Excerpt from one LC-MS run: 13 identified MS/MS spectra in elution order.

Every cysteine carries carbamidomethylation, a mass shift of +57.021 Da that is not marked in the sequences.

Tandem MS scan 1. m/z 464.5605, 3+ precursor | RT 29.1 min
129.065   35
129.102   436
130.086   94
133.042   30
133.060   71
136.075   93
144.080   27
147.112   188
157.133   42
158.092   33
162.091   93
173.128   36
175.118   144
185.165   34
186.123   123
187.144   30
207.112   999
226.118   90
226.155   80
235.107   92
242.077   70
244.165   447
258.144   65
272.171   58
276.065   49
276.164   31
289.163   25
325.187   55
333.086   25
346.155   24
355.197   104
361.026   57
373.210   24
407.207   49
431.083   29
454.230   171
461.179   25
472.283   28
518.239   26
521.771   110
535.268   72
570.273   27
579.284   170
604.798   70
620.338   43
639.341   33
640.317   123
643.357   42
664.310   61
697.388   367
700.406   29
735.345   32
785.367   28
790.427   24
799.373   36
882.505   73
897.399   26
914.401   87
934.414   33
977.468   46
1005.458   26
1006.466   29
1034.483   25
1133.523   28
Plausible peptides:
1) SFDCGKPQVEPK (prob. 0.99)
Annotated peaks:
* 147.112 = y1
* 244.165 = y2
* 373.210 = y3
* 697.388 = y6
* 882.505 = y8
* 521.771 = y9++
* 579.284 = y10++
* 235.107 = b2
* 129.102 = y1-H2O
* 130.086 = y1-NH3
* 226.155 = y2-H2O
* 355.197 = y3-H2O
* 570.273 = y10-H2O++
* 207.112 = a2
* 186.123 = internal-GK
* 226.118 = internal-PQ
* 276.065 = internal-DC
* 325.187 = internal-PQV
* 333.086 = internal-DCG
* 346.155 = internal-CGK
* 454.230 = internal-PQVE
* 461.179 = internal-DCGK
* 133.042 = imm. C(cam)
Another precursor seems to contribute: ESKPLTAEQMTR, 3+, precursor 464.24. Ions: y1 175.118, y2 276.164, y3 407.207, y4 535.268, y5 664.310, y6 735.345

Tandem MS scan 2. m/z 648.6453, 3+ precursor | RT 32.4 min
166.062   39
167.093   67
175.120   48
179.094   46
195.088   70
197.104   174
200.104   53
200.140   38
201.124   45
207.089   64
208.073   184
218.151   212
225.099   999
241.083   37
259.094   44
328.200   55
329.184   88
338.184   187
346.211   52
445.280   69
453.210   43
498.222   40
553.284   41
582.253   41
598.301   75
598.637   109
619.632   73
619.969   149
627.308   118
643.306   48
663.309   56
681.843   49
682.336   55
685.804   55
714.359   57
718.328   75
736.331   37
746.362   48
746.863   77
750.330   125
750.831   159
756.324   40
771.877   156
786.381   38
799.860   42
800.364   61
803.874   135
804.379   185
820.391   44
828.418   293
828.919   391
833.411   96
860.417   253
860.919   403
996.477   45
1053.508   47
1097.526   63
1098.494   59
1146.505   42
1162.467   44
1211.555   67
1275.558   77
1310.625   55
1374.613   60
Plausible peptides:
1) SHLDEVREQM(ox)EEVQAK (prob. 0.99)
Annotated peaks:
* 218.151 = y2
* 346.211 = y3
* 445.280 = y4
* 681.843 = y11++
* 746.362 = y12++
* 803.874 = y13++
* 860.417 = y14++
* 619.632 = y15+++
* 225.099 = b2
* 338.184 = b3
* 453.210 = b4
* 582.253 = b5
* 685.804 = b11++
* 750.330 = b12++
* 799.860 = b13++
* 200.140 = y2-H2O
* 201.124 = y2-NH3
* 328.200 = y3-H2O
* 329.184 = y3-NH3
* 714.359 = y12-CH4SO++
* 771.877 = y13-CH4SO++
* 828.418 = y14-CH4SO++
* 207.089 = b2-H2O
* 663.309 = b6-H2O
* 820.391 = b7-NH3
* 197.104 = a2
* 627.308 = prec-CH4SO+++
* 200.104 = internal-QA
* 241.083 = internal-EE-H2O
* 259.094 = internal-EE
* 619.969 = y15+++ iso1
* 746.863 = y12++ iso1
* 750.831 = b12++ iso1
* 800.364 = b13++ iso1
* 804.379 = y13++ iso1
* 828.919 = y14-CH4SO++ iso1
* 860.919 = y14++ iso1

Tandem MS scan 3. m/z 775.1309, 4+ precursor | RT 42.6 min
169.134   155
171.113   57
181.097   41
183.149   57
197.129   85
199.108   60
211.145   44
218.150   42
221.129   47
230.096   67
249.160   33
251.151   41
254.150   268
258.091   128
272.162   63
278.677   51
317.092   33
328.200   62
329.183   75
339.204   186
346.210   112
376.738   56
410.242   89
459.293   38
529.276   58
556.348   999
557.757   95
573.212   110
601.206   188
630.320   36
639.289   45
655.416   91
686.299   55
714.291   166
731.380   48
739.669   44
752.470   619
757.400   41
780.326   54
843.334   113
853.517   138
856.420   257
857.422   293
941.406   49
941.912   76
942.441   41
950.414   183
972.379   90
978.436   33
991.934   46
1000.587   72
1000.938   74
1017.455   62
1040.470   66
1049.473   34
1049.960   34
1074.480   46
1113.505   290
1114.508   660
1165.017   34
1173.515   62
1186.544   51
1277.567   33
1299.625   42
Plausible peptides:
1) SSCEHLEESNTERPKDPTFTPVPIQAK (prob. 0.99)
Annotated peaks:
* 218.150 = y2
* 346.210 = y3
* 459.293 = y4
* 556.348 = y5
* 278.677 = y5++
* 655.416 = y6
* 752.470 = y7
* 376.738 = y7++
* 853.517 = y8
* 1000.587 = y9
* 601.206 = b5
* 714.291 = b6
* 843.334 = b7
* 972.379 = b8
* 780.326 = b13++
* 950.414 = b16++
* 1049.473 = b18++
* 1173.515 = b20++
* 328.200 = y3-H2O
* 329.183 = y3-NH3
* 317.092 = b3-H2O
* 941.406 = b16-H2O++
* 1165.017 = b20-NH3++
* 573.212 = a5
* 686.299 = a6
* 169.134 = internal-PV-CO
* 171.113 = internal-PT-CO
* 181.097 = internal-PT-H2O
* 183.149 = internal-PI-CO
* 197.129 = internal-PV
* 199.108 = internal-PT
* 211.145 = internal-PI
* 251.151 = internal-HL
* 339.204 = internal-PIQ
* 410.242 = internal-PIQA
* 941.912 = b16-H2O++ iso1
Another precursor seems to contribute: ASLYPCPETPQER, 2+, precursor 774.36. Ions: b3 272.162, y4 529.276, y5 630.320, y7 856.420, y9 1113.505

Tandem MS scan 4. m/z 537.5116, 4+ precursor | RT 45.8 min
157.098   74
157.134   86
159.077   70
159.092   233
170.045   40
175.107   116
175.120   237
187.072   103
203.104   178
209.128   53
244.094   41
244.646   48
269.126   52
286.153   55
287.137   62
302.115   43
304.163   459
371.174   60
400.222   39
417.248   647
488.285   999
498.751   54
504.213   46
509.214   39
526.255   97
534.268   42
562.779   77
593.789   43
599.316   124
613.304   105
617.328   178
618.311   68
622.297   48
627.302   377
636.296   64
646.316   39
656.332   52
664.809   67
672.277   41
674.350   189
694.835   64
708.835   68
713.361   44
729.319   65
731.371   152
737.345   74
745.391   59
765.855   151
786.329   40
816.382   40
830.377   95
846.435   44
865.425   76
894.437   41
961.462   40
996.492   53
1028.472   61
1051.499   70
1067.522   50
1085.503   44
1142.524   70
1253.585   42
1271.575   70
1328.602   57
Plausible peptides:
1) TTWDKLGGHAGEYGGEALER (prob. 0.99)
Annotated peaks:
* 175.120 = y1
* 304.163 = y2
* 417.248 = y3
* 209.128 = y3++
* 488.285 = y4
* 244.646 = y4++
* 617.328 = y5
* 674.350 = y6
* 731.371 = y7
* 894.437 = y8
* 203.104 = b2
* 504.213 = b4
* 745.391 = b6
* 996.492 = b9
* 498.751 = b9++
* 534.268 = b10++
* 562.779 = b11++
* 627.302 = b12++
* 708.835 = b13++
* 737.345 = b14++
* 765.855 = b15++
* 830.377 = b16++
* 286.153 = y2-H2O
* 287.137 = y2-NH3
* 400.222 = y3-NH3
* 599.316 = y5-H2O
* 713.361 = y7-H2O
* 1271.575 = y12-NH3
* 1328.602 = y13-NH3
* 371.174 = b3-H2O
* 175.107 = a2
* 159.077 = internal-GE-CO
* 187.072 = internal-GE
* 244.094 = internal-GGE
* 302.115 = internal-WD
* 159.092 = imm. W

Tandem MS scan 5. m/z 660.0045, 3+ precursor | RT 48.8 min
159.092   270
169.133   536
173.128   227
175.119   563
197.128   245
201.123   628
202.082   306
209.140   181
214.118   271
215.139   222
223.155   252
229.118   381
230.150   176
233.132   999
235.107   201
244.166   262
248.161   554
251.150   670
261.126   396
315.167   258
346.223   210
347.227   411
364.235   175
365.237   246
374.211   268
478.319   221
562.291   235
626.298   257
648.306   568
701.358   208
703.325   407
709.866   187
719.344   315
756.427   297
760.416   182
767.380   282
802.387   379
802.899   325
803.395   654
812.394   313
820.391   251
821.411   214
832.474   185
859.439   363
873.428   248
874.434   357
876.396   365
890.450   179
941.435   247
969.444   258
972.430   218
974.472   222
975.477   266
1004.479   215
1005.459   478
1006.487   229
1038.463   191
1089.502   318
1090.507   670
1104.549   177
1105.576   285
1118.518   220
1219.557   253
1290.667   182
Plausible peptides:
1) M(ox)LLADQGQSWKEEVVTK (prob. 0.99)
Annotated peaks:
* 248.161 = y2
* 347.227 = y3
* 832.474 = y7
* 1290.667 = y11
* 709.866 = y12++
* 767.380 = y13++
* 802.899 = y14++
* 859.439 = y15++
* 261.126 = b2
* 374.211 = b3
* 230.150 = y2-H2O
* 215.139 = y4-NH3++
* 701.358 = y12-NH3++
* 197.128 = b2-CH4SO
* 233.132 = a2
* 159.092 = imm. W

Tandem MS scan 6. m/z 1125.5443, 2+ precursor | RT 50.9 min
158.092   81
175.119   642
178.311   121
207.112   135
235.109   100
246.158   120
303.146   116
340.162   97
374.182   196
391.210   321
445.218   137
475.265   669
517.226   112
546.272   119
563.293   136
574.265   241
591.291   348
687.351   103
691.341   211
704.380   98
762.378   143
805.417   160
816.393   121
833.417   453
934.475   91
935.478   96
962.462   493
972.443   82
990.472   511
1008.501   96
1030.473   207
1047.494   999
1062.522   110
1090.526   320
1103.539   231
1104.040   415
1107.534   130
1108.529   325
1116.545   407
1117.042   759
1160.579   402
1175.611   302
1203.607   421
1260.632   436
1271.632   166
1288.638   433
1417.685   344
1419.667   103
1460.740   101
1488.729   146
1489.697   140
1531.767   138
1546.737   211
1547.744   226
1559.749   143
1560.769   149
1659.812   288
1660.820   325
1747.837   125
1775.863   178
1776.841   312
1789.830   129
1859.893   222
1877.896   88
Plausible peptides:
1) AYRAELEEQLGPMASETQAR (prob. 0.99)
Annotated peaks:
* 175.119 = y1
* 246.158 = y2
* 475.265 = y4
* 691.341 = y6
* 762.378 = y7
* 990.472 = y9
* 1047.494 = y10
* 1160.579 = y11
* 1288.638 = y12
* 1417.685 = y13
* 1546.737 = y14
* 1659.812 = y15
* 1859.893 = y17
* 1008.501 = y18++
* 235.109 = b2
* 391.210 = b3
* 591.291 = b5
* 704.380 = b6
* 833.417 = b7
* 962.462 = b8
* 1090.526 = b9
* 1203.607 = b10
* 1260.632 = b11
* 1488.729 = b13
* 1559.749 = b14
* 158.092 = y1-NH3
* 1030.473 = y10-NH3
* 374.182 = b3-NH3
* 445.218 = b4-NH3
* 574.265 = b5-NH3
* 687.351 = b6-NH3
* 816.393 = b7-NH3
* 207.112 = a2
* 563.293 = a5
* 1062.522 = a9
* 1175.611 = a10
* 1531.767 = a14
* 1116.545 = prec-H2O++
* 1117.042 = prec-NH3++
* 1547.744 = y14 iso1
* 1660.820 = y15 iso1

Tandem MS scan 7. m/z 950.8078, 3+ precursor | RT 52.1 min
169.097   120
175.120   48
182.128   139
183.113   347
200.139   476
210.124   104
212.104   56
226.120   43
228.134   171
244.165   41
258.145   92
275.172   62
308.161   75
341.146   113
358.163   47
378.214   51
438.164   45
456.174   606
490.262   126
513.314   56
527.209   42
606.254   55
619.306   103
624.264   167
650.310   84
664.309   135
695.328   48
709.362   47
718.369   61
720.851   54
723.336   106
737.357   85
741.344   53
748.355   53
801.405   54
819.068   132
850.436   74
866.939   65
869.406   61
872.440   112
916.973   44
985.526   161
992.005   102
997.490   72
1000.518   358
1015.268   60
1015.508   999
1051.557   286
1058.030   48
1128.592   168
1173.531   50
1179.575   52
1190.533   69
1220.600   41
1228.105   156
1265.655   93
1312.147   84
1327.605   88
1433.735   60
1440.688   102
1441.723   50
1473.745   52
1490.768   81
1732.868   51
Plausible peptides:
1) QVPAPGGEDPAVNQGPAHLPGLEESQQK (prob. 0.99)
Annotated peaks:
* 275.172 = y2
* 490.262 = y4
* 619.306 = y5
* 748.355 = y6
* 1015.508 = y9
* 1128.592 = y10
* 1265.655 = y11
* 1433.735 = y13
* 1490.768 = y14
* 1732.868 = y16
* 866.939 = y16++
* 1000.518 = y19++
* 1058.030 = y20++
* 1179.575 = y23++
* 1228.105 = y24++
* 1312.147 = y26++
* 228.134 = b2
* 258.145 = y2-NH3
* 997.490 = y9-H2O
* 1473.745 = y14-NH3
* 801.405 = y15-NH3++
* 992.005 = y19-NH3++
* 210.124 = b2-H2O
* 308.161 = b3-NH3
* 378.214 = b4-H2O
* 200.139 = a2
* 169.097 = internal-PA
* 212.104 = internal-PGG
* 226.120 = internal-APG
* 341.146 = internal-PGGE
* 456.174 = internal-PGGED

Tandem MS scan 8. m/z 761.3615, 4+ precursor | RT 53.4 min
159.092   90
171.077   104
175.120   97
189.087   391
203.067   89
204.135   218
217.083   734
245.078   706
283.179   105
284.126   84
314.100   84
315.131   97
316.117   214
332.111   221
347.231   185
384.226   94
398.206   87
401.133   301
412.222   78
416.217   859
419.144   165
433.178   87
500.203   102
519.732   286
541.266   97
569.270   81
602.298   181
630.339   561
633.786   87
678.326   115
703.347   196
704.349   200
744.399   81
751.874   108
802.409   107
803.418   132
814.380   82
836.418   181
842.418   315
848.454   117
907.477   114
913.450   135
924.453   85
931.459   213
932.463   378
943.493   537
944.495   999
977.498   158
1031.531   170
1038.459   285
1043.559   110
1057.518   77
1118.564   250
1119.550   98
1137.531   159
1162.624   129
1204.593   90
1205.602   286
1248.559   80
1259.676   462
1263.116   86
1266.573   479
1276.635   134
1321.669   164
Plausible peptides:
1) SEDSVPGSGIEHSASDVEPGKEESWVSIK (prob. 0.90)
Annotated peaks:
* 347.231 = y3
* 848.454 = y7
* 977.498 = y8
* 1162.624 = y10
* 1259.676 = y11
* 630.339 = y11++
* 744.399 = y13++
* 924.453 = y17++
* 1057.518 = y19++
* 1263.116 = y24++
* 842.418 = y24+++
* 217.083 = b2
* 332.111 = b3
* 419.144 = b4
* 416.217 = y7-NH3++
* 836.418 = y15-H2O++
* 1205.602 = y23-H2O++
* 314.100 = b3-H2O
* 401.133 = b4-H2O
* 500.203 = b5-H2O
* 189.087 = a2
* 203.067 = internal-DS
* 245.078 = internal-ED
* 283.179 = internal-PGK
* 284.126 = internal-EPG
* 412.222 = internal-EPGK
* 541.266 = internal-PGKEE
* 159.092 = imm. W

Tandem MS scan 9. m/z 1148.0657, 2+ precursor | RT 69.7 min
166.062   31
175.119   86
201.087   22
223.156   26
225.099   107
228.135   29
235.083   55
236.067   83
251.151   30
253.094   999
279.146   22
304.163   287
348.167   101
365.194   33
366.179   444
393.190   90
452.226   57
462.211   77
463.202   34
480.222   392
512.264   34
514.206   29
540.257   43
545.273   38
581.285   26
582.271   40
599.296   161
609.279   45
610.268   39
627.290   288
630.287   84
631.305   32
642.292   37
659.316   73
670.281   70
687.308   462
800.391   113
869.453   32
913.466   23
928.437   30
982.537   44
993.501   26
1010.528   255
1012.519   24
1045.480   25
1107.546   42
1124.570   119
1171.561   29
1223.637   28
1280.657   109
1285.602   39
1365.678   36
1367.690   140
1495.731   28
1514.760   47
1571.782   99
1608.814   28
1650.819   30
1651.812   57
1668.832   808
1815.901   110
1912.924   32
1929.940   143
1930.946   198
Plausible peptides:
1) DHINFPGFSGVNPLIGPNDER (prob. 0.99)
Annotated peaks:
* 175.119 = y1
* 304.163 = y2
* 630.287 = y5
* 687.308 = y6
* 800.391 = y7
* 913.466 = y8
* 1010.528 = y9
* 1124.570 = y10
* 1223.637 = y11
* 1280.657 = y12
* 1367.690 = y13
* 1514.760 = y14
* 1571.782 = y15
* 1668.832 = y16
* 1815.901 = y17
* 1929.940 = y18
* 253.094 = b2
* 366.179 = b3
* 480.222 = b4
* 627.290 = b5
* 928.437 = b8
* 1171.561 = b11
* 1285.602 = b12
* 1495.731 = b14
* 1608.814 = b15
* 670.281 = y6-NH3
* 993.501 = y9-NH3
* 1107.546 = y10-NH3
* 1650.819 = y16-H2O
* 1651.812 = y16-NH3
* 1912.924 = y18-NH3
* 235.083 = b2-H2O
* 348.167 = b3-H2O
* 462.211 = b4-H2O
* 463.202 = b4-NH3
* 609.279 = b5-H2O
* 610.268 = b5-NH3
* 225.099 = a2
* 452.226 = a4
* 599.296 = a5
* 223.156 = internal-HI-CO
* 228.135 = internal-IN
* 251.151 = internal-HI
* 365.194 = internal-HIN
* 512.264 = internal-HINF
* 545.273 = internal-PGFSGV
* 1930.946 = y18 iso1

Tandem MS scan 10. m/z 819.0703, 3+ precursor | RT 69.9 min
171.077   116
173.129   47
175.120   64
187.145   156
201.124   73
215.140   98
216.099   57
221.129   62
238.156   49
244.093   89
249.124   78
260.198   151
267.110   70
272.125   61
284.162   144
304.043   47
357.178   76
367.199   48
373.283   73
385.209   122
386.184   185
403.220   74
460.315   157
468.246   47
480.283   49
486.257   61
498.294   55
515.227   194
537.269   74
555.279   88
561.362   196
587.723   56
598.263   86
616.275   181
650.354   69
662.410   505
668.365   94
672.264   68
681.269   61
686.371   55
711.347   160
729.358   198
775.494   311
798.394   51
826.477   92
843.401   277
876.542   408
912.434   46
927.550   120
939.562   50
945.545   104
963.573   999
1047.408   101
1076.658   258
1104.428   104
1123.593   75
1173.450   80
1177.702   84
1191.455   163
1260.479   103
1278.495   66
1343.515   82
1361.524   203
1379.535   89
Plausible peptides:
1) NELMYQLEQDHDLPAILQER (prob. 0.90)
Annotated peaks:
* 175.120 = y1
* 826.477 = y7
* 939.562 = y8
* 244.093 = b2
* 357.178 = b3
* 216.099 = a2

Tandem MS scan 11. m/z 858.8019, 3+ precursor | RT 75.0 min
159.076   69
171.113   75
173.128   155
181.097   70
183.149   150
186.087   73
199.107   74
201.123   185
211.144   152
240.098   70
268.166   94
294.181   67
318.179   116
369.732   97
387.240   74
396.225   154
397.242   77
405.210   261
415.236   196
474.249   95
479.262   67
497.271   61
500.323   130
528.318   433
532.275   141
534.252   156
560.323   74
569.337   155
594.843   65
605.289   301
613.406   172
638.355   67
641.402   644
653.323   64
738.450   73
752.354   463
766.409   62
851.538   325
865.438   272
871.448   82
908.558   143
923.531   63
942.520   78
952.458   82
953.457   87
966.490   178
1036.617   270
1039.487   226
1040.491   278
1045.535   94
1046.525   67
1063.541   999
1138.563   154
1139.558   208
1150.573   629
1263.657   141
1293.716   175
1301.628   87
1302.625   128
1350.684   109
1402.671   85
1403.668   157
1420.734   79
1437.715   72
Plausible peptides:
1) IPIGFIPLGQTSSLSPTLFAESGNK (prob. 0.99)
Annotated peaks:
* 318.179 = y3
* 405.210 = y4
* 534.252 = y5
* 605.289 = y6
* 752.354 = y7
* 865.438 = y8
* 966.490 = y9
* 1063.541 = y10
* 532.275 = y10++
* 1150.573 = y11
* 1263.657 = y12
* 1350.684 = y13
* 1437.715 = y14
* 211.144 = b2
* 528.318 = b5
* 641.402 = b6
* 738.450 = b7
* 851.538 = b8
* 908.558 = b9
* 1036.617 = b10
* 1045.535 = y10-H2O
* 1293.716 = b13-H2O
* 183.149 = a2
* 500.323 = a5
* 613.406 = a6
* 171.113 = internal-IG
* 173.128 = internal-SL-CO
* 181.097 = internal-PT-H2O
* 186.087 = internal-GQ
* 199.107 = internal-PT
* 201.123 = internal-SL
* 268.166 = internal-PIG
* 396.225 = internal-PLGQ
* 415.236 = internal-PIGF
* 497.271 = internal-PLGQT

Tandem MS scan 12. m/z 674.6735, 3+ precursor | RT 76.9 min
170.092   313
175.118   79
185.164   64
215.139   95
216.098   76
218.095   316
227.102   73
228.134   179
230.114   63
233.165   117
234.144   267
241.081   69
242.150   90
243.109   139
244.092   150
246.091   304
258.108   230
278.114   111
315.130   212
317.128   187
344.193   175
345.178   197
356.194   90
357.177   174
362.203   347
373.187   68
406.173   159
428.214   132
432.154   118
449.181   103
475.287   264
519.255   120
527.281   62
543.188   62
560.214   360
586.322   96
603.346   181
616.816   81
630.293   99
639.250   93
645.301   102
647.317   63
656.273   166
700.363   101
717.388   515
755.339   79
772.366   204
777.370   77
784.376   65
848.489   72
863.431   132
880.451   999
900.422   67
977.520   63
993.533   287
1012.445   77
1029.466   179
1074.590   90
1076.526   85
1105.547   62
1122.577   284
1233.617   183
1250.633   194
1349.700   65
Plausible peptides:
1) NMADQIVQEIYNQIQSK (prob. 0.99)
Annotated peaks:
* 234.144 = y2
* 362.203 = y3
* 475.287 = y4
* 603.346 = y5
* 717.388 = y6
* 880.451 = y7
* 993.533 = y8
* 1122.577 = y9
* 1250.633 = y10
* 1349.700 = y11
* 246.091 = b2
* 317.128 = b3
* 432.154 = b4
* 560.214 = b5
* 772.366 = b7
* 900.422 = b8
* 1029.466 = b9
* 344.193 = y3-H2O
* 345.178 = y3-NH3
* 586.322 = y5-NH3
* 700.363 = y6-NH3
* 863.431 = y7-NH3
* 1105.547 = y9-NH3
* 1233.617 = y10-NH3
* 616.816 = y10-H2O++
* 543.188 = b5-NH3
* 656.273 = b6-NH3
* 755.339 = b7-NH3
* 1012.445 = b9-NH3
* 218.095 = a2
* 216.098 = internal-QS
* 228.134 = internal-VQ
* 230.114 = internal-QE-CO
* 242.150 = internal-QI
* 243.109 = internal-NQ
* 244.092 = internal-DQ
* 258.108 = internal-QE
* 278.114 = internal-YN
* 315.130 = internal-ADQ
* 356.194 = internal-NQI
* 357.177 = internal-DQI
* 406.173 = internal-YNQ
* 428.214 = internal-ADQI
* 519.255 = internal-IYNQ

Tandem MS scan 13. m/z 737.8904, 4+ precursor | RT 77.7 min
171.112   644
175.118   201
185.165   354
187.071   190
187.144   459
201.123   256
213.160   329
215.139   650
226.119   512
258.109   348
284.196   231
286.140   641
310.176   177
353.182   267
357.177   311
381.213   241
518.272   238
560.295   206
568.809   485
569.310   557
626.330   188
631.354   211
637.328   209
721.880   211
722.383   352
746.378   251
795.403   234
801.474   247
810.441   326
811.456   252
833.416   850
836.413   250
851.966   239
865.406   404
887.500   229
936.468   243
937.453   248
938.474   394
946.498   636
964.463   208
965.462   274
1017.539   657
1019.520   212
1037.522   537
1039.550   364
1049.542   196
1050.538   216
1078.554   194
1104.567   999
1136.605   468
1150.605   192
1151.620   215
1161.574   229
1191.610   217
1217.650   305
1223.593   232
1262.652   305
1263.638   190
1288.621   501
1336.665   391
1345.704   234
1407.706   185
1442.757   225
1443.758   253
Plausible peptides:
1) VADALTTAVAHIDDLPGALSALSDLHAYK (prob. 0.99)
Annotated peaks:
* 310.176 = y2
* 381.213 = y3
* 518.272 = y4
* 631.354 = y5
* 746.378 = y6
* 833.416 = y7
* 946.498 = y8
* 1017.539 = y9
* 1104.567 = y10
* 1217.650 = y11
* 1345.704 = y13
* 1442.757 = y14
* 721.880 = y14++
* 171.112 = b2
* 286.140 = b3
* 357.177 = b4
* 1150.605 = b24-H2O++
* 226.119 = internal-PGA
* 258.109 = internal-ADA
* 722.383 = y14++ iso1
* 1443.758 = y14 iso1

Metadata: Organism: Zalophus californianus. Experimental condition: material: cerebrospinal fluid; setting: stranded animals in rehabilitation, collected post-mortem. The digest was prepared with trypsin. Note that the instrument was Orbitrap Fusion Lumos.